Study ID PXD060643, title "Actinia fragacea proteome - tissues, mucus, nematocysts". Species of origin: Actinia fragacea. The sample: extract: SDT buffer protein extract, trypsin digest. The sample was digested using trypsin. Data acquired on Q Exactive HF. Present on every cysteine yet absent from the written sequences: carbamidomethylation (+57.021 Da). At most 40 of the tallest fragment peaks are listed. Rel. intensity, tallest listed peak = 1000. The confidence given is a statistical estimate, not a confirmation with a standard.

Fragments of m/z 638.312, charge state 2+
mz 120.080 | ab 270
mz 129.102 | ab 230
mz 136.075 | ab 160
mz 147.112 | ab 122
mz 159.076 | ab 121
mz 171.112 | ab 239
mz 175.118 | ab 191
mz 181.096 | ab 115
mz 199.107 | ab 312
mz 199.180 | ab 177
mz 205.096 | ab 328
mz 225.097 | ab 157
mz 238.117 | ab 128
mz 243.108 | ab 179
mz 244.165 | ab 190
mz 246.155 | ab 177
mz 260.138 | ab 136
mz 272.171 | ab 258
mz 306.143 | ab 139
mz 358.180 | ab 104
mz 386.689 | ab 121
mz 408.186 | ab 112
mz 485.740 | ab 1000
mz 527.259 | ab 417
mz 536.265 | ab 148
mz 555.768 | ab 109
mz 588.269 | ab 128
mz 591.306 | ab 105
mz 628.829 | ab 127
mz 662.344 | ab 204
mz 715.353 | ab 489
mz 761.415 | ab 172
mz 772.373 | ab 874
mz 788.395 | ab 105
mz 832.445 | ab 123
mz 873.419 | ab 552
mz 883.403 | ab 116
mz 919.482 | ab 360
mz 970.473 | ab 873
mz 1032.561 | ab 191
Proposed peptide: FGTPTGPSCVPR
Match confidence: very high
Theoretical neutral mass: 1274.6078 Da
Backbone bonds with an ion: 7 of 11
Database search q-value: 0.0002
Assignments: imm. F at 120.080; int. GT at 159.076; int. TP-CO at 171.112; y1 at 175.118; int. TP-H2O at 181.096; int. TP at 199.107; b2 at 205.096; y2 at 272.171; b3 at 306.143; y6^2 at 358.180; y7^2 at 386.689; y9^2 at 485.740; y10-H2O^2 at 527.259; y10^2 at 536.265; y11-H2O^2 at 555.768; y6 at 715.353; y7 at 772.373; y8 at 873.419; y9 at 970.473